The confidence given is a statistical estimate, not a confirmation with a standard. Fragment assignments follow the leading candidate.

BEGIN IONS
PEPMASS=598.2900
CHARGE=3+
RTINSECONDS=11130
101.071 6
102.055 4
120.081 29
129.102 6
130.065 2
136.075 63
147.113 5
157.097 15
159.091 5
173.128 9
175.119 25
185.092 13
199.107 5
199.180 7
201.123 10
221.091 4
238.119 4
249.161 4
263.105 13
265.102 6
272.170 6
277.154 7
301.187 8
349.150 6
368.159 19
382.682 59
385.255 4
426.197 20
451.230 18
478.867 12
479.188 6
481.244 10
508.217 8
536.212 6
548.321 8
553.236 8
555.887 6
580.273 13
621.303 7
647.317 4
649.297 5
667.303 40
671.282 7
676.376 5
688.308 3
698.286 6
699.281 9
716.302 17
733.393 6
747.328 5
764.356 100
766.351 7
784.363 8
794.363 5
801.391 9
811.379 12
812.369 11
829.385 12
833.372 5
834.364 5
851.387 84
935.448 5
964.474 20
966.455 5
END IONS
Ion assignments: y6 764.356; y7 851.387; Imm-Y 136.075; y6^2 382.682; y5 667.303; Imm-F 120.081; y1 175.119; y8 964.474; y7^2 426.197; GFY internal 368.159; y3 451.230; b6 716.302; SP-28 internal 157.097; y4 580.273; SP internal 185.092; b7-18 811.379; b7 829.385; GFYL internal 481.244; IS internal 201.123; a7 801.391; b6-17 699.281; IS-28 internal 173.128; b5 553.236; YL internal 277.154; b3 349.150; Imm-Q 101.071; b5-17 536.212; b6-18 698.286; y5-18 649.297; y7-18 833.372; y6-17 747.328; y7-17 834.364; Imm-E 102.055; b2 221.091; YL-28 internal 249.161; a6 688.308
Potential peptides: {"YGQGFYLISPSEFER": "very strong, 99%"}
Monoisotopic mass: 1791.8468 Da
Precursor error: +0.8 ppm
Backbone bonds with an ion: 11 of 14
Precursor neutral mass: 1791.848 Da
Order not shown by the fragments: Y1-G2, G4-F5, F13-E14

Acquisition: The sample originates from Homo sapiens. Digestion enzyme: trypsin. The peptide ions were fragmented by HCD.